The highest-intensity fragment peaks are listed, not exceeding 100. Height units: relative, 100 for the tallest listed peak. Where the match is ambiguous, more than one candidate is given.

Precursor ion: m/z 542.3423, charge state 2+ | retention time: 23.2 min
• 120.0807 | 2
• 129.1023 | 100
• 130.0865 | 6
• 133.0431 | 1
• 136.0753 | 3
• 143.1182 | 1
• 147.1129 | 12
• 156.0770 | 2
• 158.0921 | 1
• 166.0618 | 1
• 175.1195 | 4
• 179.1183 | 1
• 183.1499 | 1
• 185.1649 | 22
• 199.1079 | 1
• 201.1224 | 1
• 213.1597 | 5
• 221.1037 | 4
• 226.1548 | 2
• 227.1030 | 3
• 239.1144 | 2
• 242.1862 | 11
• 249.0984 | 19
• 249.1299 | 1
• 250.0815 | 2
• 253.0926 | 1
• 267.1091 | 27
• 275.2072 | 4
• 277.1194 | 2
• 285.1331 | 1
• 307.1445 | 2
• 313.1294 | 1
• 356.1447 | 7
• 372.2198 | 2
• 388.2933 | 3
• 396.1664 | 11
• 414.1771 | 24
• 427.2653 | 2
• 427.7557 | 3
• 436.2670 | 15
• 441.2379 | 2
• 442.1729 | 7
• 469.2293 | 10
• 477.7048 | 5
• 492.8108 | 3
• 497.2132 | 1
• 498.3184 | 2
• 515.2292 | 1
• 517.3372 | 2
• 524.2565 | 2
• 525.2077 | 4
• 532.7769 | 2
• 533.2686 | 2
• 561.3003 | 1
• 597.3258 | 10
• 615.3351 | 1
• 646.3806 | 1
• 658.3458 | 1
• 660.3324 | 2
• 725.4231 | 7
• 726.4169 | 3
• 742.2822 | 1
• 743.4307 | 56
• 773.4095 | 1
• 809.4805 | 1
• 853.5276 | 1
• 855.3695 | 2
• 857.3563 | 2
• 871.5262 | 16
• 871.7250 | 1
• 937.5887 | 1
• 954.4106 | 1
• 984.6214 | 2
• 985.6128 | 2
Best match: VLKPEELKK
Match confidence: almost certain, 99%
Modifications: none
Chemical formula: C50H90N12O14
Intensity explained: 61%
Cleavage: one end was not made by the enzyme
Peaks accounted for: y1 +K at 147.1129, y2 +K at 275.2072, y3 +L at 388.2933, y4 +E at 517.3372, y5 +E at 646.3806, y6 +P at 743.4307, y6²⁺ at 372.2198, y7 +K at 871.5262, y7²⁺ at 436.2670, y8 +L at 984.6214, y8²⁺ at 492.8108, b2 +VL at 213.1597, b7 at 809.4805, y1-H2O at 129.1023, y1-NH3 at 130.0865, y6-H2O at 725.4231, y7-H2O at 853.5276, y7-H2O²⁺ at 427.2653, y7-NH3²⁺ at 427.7557, a2 at 185.1649, internal PEE at 356.1447, internal PEEL at 469.2293, internal PEELK at 597.3258

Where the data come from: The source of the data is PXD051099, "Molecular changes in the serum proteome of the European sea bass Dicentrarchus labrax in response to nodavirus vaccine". Taxon: Dicentrarchus labrax. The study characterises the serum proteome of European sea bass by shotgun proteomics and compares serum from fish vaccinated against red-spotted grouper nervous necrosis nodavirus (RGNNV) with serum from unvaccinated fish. Sample details: material: blood serum. The peptides come from proteins digested with trypsin. Spectra were acquired on Orbitrap Exploris 480.